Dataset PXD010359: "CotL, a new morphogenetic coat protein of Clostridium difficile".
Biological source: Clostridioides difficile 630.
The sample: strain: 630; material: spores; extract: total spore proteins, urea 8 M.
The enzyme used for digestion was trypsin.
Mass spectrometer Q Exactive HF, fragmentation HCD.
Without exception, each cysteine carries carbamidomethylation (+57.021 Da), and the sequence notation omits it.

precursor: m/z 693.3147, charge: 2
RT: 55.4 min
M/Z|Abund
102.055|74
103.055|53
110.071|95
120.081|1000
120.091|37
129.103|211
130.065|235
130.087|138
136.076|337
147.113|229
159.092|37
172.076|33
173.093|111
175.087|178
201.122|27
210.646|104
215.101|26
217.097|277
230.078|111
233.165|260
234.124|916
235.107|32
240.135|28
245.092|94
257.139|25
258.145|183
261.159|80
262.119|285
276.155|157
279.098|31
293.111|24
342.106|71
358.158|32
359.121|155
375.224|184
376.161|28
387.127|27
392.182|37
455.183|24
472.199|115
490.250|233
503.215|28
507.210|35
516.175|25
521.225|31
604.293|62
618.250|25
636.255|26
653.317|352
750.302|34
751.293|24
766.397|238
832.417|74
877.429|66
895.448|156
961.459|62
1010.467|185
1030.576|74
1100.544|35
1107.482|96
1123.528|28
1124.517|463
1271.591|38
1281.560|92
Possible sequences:
* NFNDELYDVEK (0.99)
Formula: C61H88N14O23 | Matched intensity: 71% | Backbone bonds with an ion: 10 of 10 | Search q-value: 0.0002 | Protein's organism: Clostridioides difficile
Peak identities:
- 120.081: immonium F
- 234.124: a2
- 1124.517: y9
- 653.317: y5
- 136.076: immonium Y
- 262.119: b2
- 766.397: y6
- 490.250: y4
- 147.113: y1
- 129.103: y1-H2O
- 1010.467: y8
- 375.224: y3
- 258.145: y2-H2O
- 276.155: y2
- 895.448: y7
- 359.121: int(NDE)
- 130.087: y1-NH3
- 230.078: int(ND)
- 1107.482: y9-NH3
- 245.092: b2-NH3
- 102.055: immonium E
- 877.429: y7-H2O
- 1271.591: y10
- 392.182: int(LYD)
- 507.210: int(YDVE)
- 358.158: int(DEL)
- 521.225: int(DELY)
- 279.098: int(YD)
- 376.161: b3
- 215.101: int(DV)